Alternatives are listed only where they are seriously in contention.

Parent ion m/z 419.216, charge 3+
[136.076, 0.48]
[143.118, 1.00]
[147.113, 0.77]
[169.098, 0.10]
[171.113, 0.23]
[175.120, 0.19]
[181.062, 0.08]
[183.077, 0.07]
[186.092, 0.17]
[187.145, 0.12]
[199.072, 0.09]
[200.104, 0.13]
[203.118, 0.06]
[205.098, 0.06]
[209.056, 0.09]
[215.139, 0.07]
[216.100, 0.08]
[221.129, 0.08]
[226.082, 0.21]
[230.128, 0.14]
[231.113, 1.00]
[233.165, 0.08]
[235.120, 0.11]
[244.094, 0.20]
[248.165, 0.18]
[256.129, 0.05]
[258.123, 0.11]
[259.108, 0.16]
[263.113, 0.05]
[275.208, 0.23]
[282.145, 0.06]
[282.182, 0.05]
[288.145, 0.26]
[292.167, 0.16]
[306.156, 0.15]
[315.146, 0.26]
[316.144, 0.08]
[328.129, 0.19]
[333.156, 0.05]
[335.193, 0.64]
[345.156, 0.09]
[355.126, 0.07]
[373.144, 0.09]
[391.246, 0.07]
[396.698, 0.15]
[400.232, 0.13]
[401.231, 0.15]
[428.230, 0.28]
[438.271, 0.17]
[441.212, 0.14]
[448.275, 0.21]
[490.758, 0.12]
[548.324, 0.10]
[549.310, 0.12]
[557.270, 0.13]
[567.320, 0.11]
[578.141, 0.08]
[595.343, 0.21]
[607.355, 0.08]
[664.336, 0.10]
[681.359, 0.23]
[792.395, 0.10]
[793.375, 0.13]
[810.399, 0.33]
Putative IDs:
1) QFGLENEYKK	99%
Mods: none
Formula: C57H86N14O18
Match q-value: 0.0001
Taxon: Bombyx mori
Measured neutral mass: 1254.626 Da
Order not shown by the fragments: Q1-F2
Fragment ions:
136.076	immonium Y
147.113	y1
258.123	b2-H2O
259.108	b2-NH3
275.208	y2
315.146	b3-H2O
333.156	b3
396.698	y6-H2O^2+
428.230	b4-H2O
438.271	y3
490.758	y8^2+
549.310	y4-H2O
557.270	b5-H2O
567.320	y4
664.336	y5-NH3
681.359	y5
792.395	y6-H2O
793.375	y6-NH3
810.399	y6

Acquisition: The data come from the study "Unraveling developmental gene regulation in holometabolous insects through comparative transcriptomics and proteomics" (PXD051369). Taxonomy: Bombyx mori. Conditions of this sample: material: whole animal; time: egg, freshly laid (white); stage: egg. The digestion used trypsin. Instrument: Orbitrap Exploris 480, HCD.